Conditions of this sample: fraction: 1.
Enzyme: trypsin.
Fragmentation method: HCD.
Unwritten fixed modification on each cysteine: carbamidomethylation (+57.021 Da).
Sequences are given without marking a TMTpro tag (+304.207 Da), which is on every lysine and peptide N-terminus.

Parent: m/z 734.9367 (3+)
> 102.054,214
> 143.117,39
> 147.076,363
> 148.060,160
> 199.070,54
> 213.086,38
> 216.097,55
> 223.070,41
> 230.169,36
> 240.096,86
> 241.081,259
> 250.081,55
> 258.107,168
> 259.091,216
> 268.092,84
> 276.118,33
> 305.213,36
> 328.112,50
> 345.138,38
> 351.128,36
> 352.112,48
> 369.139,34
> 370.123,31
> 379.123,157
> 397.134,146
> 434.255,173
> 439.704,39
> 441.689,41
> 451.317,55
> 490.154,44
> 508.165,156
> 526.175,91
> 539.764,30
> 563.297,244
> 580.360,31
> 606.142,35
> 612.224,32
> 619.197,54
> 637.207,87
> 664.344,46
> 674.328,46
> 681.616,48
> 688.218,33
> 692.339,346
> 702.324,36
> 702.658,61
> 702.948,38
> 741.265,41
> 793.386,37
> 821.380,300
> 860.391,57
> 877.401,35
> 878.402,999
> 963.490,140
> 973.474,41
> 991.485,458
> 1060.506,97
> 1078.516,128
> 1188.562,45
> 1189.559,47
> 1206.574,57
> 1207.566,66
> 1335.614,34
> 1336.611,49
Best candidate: EEEEGISQES(ph)S(ph)EEEQ (fairly high, 90%)
PTMs: phosphorylation on S10 and phosphorylation on S11
Formula: C75[13C]7H130N18[15N]2O46P2
Error: -9.8 ppm
Intensity explained: 65%
Bond coverage: 11 of 14
Order not fixed by the main ion series: S10-E13
Labelled peaks: 102.054: E immonium, 147.076: y1+, 216.097: int. SQ, 258.107: y2-H2O+, 259.091: y2-NH3+, 276.118: y2+, 305.213: cleaved tag, 345.138: int. SQE, 434.255: b1+, 563.297: b2+, 664.344: a3+, 674.328: b3-H2O+, 692.339: b3+, 793.386: a4+, 821.380: b4+, 860.391: b5-H2O+, 878.402: b5+, 963.490: a6+, 973.474: b6-H2O+, 991.485: b6+, 1060.506: b7-H2O+, 1078.516: b7+, 1188.562: b8-H2O+, 1189.559: b8-H2O+ isotope, 1206.574: b8+, 1335.614: b9+, 1336.611: b9+ isotope